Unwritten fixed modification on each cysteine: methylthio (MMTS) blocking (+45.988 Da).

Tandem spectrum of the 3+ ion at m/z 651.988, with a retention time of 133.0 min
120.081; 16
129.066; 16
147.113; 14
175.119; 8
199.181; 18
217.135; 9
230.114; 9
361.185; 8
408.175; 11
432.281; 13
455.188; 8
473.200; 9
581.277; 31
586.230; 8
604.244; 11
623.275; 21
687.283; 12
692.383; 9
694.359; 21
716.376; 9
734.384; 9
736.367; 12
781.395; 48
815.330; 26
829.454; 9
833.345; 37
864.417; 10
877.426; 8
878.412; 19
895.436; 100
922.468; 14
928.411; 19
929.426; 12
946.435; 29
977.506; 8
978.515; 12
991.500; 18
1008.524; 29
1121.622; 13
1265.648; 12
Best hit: AGGTGEMTQLLNSLCTAIK, high
Chemical formula: C80H140N22O28S3 | Explained intensity: 71% | Backbone bonds with an ion: 11 of 18 | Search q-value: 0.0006 | Source protein: Fructose-1,6-bisphosphatase 1 (Fbp1, P19112) | Residues: 25-43 | Protein's organism: Rattus norvegicus | Precursor neutral mass: 1952.942 Da | Stretches of unproven order: A1-G2, G3-E6, T8-Q9, T16-I18
Matched peaks: {"b2": 129.07, "y1": 147.11, "int TQ": 230.11, "y4": 432.28, "b6-H2O": 455.19, "b6": 473.20, "y5": 581.28, "b7-H2O": 586.23, "b7": 604.24, "b8-H2O": 687.28, "y6": 694.36, "y7": 781.40, "b9-H2O": 815.33, "b9": 833.35, "y8-H2O": 877.43, "y8-NH3": 878.41, "y8": 895.44, "b10-H2O": 928.41, "b10": 946.44, "y9-NH3": 991.50, "y9": 1008.52, "y10": 1121.62}

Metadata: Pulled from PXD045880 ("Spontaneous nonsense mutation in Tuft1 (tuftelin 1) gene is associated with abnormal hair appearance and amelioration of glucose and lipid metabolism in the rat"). Species of origin: Rattus norvegicus. Sample conditions: strain: BXH6 recombinant inbred; material: liver; genotype: wild type. Protease: trypsin. How were the spectra acquired? On Orbitrap Exploris 480, using HCD.